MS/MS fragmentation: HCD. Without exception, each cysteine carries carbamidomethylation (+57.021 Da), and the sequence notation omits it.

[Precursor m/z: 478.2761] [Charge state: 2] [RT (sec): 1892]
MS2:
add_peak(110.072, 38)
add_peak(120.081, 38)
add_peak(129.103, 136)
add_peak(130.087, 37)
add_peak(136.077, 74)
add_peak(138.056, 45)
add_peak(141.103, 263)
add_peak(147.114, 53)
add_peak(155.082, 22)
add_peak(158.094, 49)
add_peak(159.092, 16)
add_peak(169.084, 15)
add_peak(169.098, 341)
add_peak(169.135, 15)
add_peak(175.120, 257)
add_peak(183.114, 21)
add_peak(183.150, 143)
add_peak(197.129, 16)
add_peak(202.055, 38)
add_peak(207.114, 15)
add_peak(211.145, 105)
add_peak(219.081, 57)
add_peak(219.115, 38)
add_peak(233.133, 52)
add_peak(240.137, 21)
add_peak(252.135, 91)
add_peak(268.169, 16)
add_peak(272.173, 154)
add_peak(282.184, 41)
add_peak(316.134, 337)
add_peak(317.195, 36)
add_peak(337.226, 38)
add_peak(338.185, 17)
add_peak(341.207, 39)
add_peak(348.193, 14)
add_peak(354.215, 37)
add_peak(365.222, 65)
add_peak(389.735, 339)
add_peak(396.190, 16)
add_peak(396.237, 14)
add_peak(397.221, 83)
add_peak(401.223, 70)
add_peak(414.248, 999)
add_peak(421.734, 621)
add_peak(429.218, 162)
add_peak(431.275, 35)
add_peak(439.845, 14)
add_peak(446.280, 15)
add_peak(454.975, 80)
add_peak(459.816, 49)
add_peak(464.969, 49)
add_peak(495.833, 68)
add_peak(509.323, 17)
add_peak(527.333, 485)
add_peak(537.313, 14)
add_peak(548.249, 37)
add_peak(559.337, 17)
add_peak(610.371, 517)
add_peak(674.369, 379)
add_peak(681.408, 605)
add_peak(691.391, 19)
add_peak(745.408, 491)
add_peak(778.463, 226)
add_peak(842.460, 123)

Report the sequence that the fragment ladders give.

The precursor ion at m/z 478.2761 carries charge 2+, so its neutral mass is 954.538 Da.

y ladder, read from the C-terminal end, beginning with water plus a proton (19.018):
y1 175.120: +156.102 = R
y3 317.195: +142.075 = possibly A + A
y4 414.248: +97.053 = P
y5 527.333: +113.085 = L/I
y6 674.369: +147.036 = M(+15.99)
y7 745.408: +71.039 = A
y8 842.460: +97.052 = P
From the final y ion to the whole peptide (MH+): 113.08 = L/I

Series: b; read from: N-terminus; start: a proton (1.007):
b2 211.145: +210.138 = a mass that would fit L/I + P
b3 282.184: +71.039 = A
b4 429.218: +147.034 = M(+15.99)

Together the steps give LPAM(+15.99)LP<gap 142.075>R, with each open stretch written as its mass. Each L may be isoleucine.

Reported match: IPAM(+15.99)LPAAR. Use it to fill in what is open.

142.075 Da is AA, whose residues add up to 142.074.
Calculated mass 954.532 Da; observed 954.538 Da.

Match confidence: 0.99
Peak annotations:
| m/z | ion |
|---|---|
| 141.103 | internal-PA-CO |
| 158.094 | y1-NH3 |
| 169.098 | internal-PA |
| 175.120 | y1 |
| 183.150 | a2 |
| 211.145 | b2 |
| 219.081 | internal-AM(+15.99) |
| 240.137 | internal-PAA |
| 282.184 | b3 |
| 316.134 | internal-PAM(+15.99) |
| 317.195 | y3 |
| 365.222 | b4-CH4SO |
| 389.735 | y8-CH4SO++ |
| 396.237 | y4-H2O |
| 397.221 | y4-NH3 |
| 401.223 | a4 |
| 414.248 | y4 |
| 421.734 | y8++ |
| 429.218 | b4 |
| 446.280 | precursor-CH4SO++ |
| 527.333 | y5 |
| 610.371 | y6-CH4SO |
| 674.369 | y6 |
| 681.408 | y7-CH4SO |
| 745.408 | y7 |
| 778.463 | y8-CH4SO |
| 842.460 | y8 |